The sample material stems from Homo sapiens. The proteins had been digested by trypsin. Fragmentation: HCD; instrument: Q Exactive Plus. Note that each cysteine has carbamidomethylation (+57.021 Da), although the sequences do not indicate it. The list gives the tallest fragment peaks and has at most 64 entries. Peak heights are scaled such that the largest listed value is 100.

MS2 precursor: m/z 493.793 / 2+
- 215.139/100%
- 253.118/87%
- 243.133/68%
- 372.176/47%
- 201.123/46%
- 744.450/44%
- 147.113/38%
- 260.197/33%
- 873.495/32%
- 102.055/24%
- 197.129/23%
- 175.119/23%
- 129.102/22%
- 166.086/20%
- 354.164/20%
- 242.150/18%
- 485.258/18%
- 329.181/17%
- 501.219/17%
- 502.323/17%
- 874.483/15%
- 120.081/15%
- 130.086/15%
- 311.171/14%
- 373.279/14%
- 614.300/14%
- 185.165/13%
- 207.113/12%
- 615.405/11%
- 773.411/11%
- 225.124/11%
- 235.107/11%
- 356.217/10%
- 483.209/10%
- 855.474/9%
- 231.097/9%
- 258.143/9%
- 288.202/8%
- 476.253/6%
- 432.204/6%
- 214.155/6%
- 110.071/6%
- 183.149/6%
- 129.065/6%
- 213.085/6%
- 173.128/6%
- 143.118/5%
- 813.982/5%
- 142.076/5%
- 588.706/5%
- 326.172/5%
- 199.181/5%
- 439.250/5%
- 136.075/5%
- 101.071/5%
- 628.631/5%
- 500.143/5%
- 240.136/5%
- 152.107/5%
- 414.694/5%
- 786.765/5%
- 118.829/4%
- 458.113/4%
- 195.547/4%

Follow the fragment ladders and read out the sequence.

Taking the precursor at m/z 493.793 with its charge of 2+, we get a neutral mass of 985.571 Da.

In the y series, reading runs from the C-terminus and begins at water plus a proton (19.018):
y1 147.113: +128.095 = K
y2 260.197: +113.084 = L/I
y3 373.279: +113.082 = L/I
y4 502.323: +129.044 = E
y5 615.405: +113.082 = L/I
y6 744.450: +129.045 = E
y7 873.495: +129.045 = E
Subtracting the last y ion from MH+: 113.08 = L/I

b series, N-terminal end first, starting from the mass of a proton (1.007):
b2 243.133: +242.126 = perhaps E + L/I, or K + N (order unknown)
b3 372.176: +129.043 = E
b4 485.258: +113.082 = L/I
b5 614.300: +129.042 = E
Spacing between the final b ion and MH+ minus water: 354.27 = a stretch that the mass alone does not identify

The matched peptide reads LEEIEIIK and has a calculated mass of 985.570 Da. Telling L from I takes more than these masses.

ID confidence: 0.99
Assignments:
y1 147.113
y2 260.197
y3 373.279
y4 502.323
y5 615.405
y6 744.450
y7 873.495
b2 243.133
b3 372.176
b4 485.258
b5 614.300
y1-18 129.102
y1-17 130.086
y7-18 855.474
b2-18 225.124
b3-18 354.164
a2 215.139
internal-IEI 356.217
internal-EEIE 501.219
imm. E 102.055